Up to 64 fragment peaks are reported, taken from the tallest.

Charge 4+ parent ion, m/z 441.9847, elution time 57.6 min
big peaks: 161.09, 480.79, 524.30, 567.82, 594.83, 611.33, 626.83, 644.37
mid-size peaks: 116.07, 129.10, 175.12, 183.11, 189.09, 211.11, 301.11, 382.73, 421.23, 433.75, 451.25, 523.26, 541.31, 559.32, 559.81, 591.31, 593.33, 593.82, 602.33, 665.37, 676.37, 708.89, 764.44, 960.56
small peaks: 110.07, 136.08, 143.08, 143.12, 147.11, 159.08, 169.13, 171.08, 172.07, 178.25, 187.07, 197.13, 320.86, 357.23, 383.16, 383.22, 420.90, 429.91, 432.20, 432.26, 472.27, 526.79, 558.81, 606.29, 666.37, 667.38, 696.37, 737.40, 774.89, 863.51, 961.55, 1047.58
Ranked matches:
#1 LNGEVAERPQHLVM(+15.99)R (0.90)
Mods: oxidation on M14; Chemical formula: C74H125N25O23S; Error: -0.2 ppm; Bonds covered: 6 of 14; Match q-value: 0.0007
Identified fragments:
- y10^2, 626.83
- y10-CH4SO^2, 594.83
- y11-CH4SO^2, 644.37
- y11^2, 676.37
- y9-CH4SO^2, 559.32
- y9^2, 591.31
- y1, 175.12
- b2-NH3, 211.11
- y3, 421.23
- y11^3, 451.25
- y3-CH4SO, 357.23
- immonium H, 110.07
- y8^2, 526.79

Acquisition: Sample conditions: organism: Saccharomyces cerevisiae. Digestion: trypsin. Fragmentation was done with HCD.